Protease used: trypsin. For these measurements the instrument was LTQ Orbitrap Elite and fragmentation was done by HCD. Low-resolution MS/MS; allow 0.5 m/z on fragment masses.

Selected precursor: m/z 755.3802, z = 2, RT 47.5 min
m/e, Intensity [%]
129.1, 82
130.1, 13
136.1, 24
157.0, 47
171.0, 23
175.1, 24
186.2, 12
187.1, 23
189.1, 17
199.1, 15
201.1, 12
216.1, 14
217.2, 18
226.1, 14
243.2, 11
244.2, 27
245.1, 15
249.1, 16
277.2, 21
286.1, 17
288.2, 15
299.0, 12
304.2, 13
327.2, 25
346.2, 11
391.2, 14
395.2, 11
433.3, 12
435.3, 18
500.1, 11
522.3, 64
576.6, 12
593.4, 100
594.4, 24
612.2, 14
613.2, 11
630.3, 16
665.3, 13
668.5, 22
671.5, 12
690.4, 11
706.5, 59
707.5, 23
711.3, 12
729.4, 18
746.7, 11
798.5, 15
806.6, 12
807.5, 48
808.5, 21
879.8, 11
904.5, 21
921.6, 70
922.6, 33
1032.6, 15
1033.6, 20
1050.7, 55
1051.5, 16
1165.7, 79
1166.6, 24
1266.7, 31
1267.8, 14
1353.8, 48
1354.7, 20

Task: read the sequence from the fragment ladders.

The uncharged mass of the precursor at m/z 755.3802 (2+) is 1508.746 Da.

y ladder as read from the C-terminus, with water plus a proton (19.018) as the base:
y1 175.1: +156.1 = R
y2 288.2: +113.1 = L/I
y3 435.3: +147.1 = F
y4 522.3: +87.0 = S
y5 593.4: +71.1 = A
y6 706.5: +113.1 = L/I
y7 807.5: +101.0 = T
y8 921.6: +114.1 = N
y9 1050.7: +129.1 = E
y10 1165.7: +115.0 = D
y11 1266.7: +101.0 = T
y12 1353.8: +87.1 = S
Taking the last y ion from MH+ leaves 156.0 = a gap that could be R, or G + V

With a proton (1.007) as the starting point, the b ladder from the N-terminus reads:
b? 157.0: +156.0 = a gap that could be R, or G + V
b? 244.2: +87.2 = S

Putting the steps together: <156.0>STDENTLASFLR. This is not a full sequence. Any L could be I.

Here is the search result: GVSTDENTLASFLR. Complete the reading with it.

156.0 = GV (calculated 156.090)
The peptide's calculated mass is 1508.747 Da.

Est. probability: 99%
Explained peaks: [(129.1, "a2"), (157.0, "b2"), (175.1, "y1"), (226.1, "b3-18"), (244.2, "b3"), (288.2, "y2"), (327.2, "b4-18"), (435.3, "y3"), (522.3, "y4"), (593.4, "y5"), (594.4, "y5 isotope"), (706.5, "y6"), (707.5, "y6 isotope"), (746.7, "precursor-18(2+)"), (807.5, "y7"), (808.5, "y7 isotope"), (921.6, "y8"), (922.6, "y8 isotope"), (1032.6, "y9-18"), (1033.6, "y9-17"), (1050.7, "y9"), (1051.5, "y9 isotope"), (1165.7, "y10"), (1166.6, "y10 isotope"), (1266.7, "y11"), (1267.8, "y11 isotope"), (1353.8, "y12"), (1354.7, "y12 isotope")]